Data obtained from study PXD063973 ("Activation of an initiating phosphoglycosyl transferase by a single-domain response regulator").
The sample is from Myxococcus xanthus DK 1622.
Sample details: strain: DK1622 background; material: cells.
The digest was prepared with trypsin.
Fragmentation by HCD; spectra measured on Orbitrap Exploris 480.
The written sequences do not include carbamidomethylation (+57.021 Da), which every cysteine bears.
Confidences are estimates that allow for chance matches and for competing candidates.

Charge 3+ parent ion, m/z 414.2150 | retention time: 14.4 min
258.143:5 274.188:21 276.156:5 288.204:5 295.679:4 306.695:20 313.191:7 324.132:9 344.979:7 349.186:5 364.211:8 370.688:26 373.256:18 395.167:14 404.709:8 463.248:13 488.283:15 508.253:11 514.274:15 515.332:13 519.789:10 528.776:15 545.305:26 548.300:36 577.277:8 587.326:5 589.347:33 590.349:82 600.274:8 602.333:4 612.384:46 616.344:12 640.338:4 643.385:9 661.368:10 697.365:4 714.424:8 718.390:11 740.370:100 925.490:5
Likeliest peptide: DAHALSTGDVVR 99%
Monoisotopic mass: 1239.6208 Da | Intensity explained: 18% | Protein: Sigma-54 dependent transcriptional regulator, Fis family (MXAN_4020, Q1D574) | Taxon: Myxococcus xanthus | Neutral mass: 1239.623 Da | Order not shown by the fragments: D1-H3, S6-T7, V11-R12
Fragment ions: {"y2": 274.188, "b3": 324.132, "y3": 373.256, "b4": 395.167, "y4": 488.283, "b5": 508.253, "y5": 545.305, "b6-H2O": 577.277}